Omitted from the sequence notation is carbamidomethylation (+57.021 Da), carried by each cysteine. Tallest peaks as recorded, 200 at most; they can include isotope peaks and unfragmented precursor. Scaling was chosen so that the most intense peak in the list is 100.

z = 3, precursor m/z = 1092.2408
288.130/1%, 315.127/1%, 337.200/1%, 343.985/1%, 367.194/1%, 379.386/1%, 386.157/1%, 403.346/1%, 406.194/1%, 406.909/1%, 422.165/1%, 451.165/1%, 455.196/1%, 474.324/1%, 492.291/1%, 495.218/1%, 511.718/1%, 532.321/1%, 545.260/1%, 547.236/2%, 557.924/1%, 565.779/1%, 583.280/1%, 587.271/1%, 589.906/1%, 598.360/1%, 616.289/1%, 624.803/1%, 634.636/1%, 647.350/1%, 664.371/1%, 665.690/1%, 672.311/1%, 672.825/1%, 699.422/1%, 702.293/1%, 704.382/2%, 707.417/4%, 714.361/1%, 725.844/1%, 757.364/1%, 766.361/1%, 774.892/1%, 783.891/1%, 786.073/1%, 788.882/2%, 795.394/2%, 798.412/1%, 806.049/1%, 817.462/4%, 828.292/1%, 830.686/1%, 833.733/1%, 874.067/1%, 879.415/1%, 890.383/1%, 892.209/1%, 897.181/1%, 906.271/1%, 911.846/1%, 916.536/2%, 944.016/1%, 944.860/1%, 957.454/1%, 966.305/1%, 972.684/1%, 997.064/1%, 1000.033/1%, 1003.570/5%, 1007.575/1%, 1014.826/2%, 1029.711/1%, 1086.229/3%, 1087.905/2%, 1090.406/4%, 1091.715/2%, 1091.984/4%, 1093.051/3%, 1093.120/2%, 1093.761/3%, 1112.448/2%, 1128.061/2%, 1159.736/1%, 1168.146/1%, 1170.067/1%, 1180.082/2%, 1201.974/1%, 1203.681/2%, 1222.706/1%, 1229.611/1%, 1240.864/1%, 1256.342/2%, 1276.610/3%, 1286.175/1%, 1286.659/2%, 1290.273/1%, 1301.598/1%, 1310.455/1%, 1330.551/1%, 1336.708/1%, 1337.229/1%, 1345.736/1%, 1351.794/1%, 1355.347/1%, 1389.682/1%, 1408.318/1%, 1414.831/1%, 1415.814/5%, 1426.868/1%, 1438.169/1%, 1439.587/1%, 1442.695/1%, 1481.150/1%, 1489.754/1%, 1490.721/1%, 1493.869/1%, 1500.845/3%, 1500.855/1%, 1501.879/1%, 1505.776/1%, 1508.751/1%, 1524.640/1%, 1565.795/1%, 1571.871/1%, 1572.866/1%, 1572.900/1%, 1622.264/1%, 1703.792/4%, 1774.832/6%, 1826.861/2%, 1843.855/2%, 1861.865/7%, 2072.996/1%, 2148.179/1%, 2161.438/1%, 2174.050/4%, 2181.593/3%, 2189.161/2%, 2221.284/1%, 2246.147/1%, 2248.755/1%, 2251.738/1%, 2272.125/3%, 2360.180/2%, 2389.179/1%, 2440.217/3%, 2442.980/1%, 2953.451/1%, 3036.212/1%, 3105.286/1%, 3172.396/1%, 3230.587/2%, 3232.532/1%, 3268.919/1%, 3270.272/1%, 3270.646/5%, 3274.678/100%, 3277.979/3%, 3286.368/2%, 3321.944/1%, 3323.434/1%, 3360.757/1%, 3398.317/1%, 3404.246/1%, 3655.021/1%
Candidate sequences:
1. LHLQSTDYGNFLANEASPLTVSVIDDK[+86.0368]LK, probability 0.40
Matched peaks:
mz,ion
315.13,internal-ANE
474.32,y3
492.29,b4
704.38,y5
707.42,y12++
795.39,b7
817.46,y6
879.42,b16-NH3++
916.54,y7
1000.03,y18++
1003.57,y8
1086.23,p-H2O+++
1128.06,b21-NH3++
1180.08,b22++
1203.68,y10
1229.61,b23++
1276.61,b11
1286.18,b24++
1389.68,b12
1442.70,b13-H2O
1500.85,y13
1571.87,y14
1703.79,b15
1774.83,b16
1843.86,b17-H2O
1861.87,b17
2272.13,b21
2440.22,b23-H2O
3274.68,p

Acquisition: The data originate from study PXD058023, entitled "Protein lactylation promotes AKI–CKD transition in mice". The sample under study is from Mus musculus. Recorded for this sample: material: kidney. Digestion protease: trypsin. The measurements were made on timsTOF Pro. The software merged each recognised isotope cluster into one peak at charge 1.